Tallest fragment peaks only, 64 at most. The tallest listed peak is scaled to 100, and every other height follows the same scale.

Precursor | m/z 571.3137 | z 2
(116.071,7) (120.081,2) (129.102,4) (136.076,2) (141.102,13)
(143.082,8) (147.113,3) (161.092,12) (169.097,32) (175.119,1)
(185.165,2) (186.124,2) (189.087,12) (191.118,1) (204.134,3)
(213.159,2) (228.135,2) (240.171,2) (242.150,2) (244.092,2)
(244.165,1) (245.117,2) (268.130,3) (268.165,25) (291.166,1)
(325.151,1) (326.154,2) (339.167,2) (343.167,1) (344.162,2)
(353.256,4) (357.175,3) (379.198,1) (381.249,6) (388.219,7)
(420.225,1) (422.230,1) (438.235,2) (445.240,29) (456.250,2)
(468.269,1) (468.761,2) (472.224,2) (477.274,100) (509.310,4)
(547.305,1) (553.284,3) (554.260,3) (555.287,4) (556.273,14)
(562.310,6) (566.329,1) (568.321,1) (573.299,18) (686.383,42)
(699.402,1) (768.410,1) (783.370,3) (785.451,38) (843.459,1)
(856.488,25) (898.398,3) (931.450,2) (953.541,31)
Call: STPAVIQGPSGK, probability 99%
Calculated monoisotopic mass: 1140.6139 Da
Precursor neutral mass: 1140.613 Da
Labelled peaks: 477.27 y10++, 686.38 y7, 785.45 y8, 169.10 internal PA, 953.54 y10, 445.24 y5, 268.17 internal PAV, 856.49 y9, 573.30 y6, 556.27 y6-NH3, 141.10 internal PA-CO, 161.09 a2, 189.09 b2, 388.22 y4, 562.31 prec-H2O++, 381.25 internal PAVI, 555.29 y6-H2O, 129.10 y1-H2O, 509.31 internal PAVIQ, 147.11 y1, 204.13 y2, 357.18 b4, 268.13 b3-H2O, 339.17 b4-H2O, 438.24 b5-H2O, 213.16 internal VI, 456.25 b5, 185.17 internal VI-CO, 468.76 y10-NH3++, 186.12 y2-H2O, 242.15 internal IQ, 566.33 internal PAVIQG, 291.17 y3, 468.27 y10-H2O++

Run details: Experimental condition: run type: standard. Peptide fragmentation: HCD. No biological sample was used; the peptides were synthesised.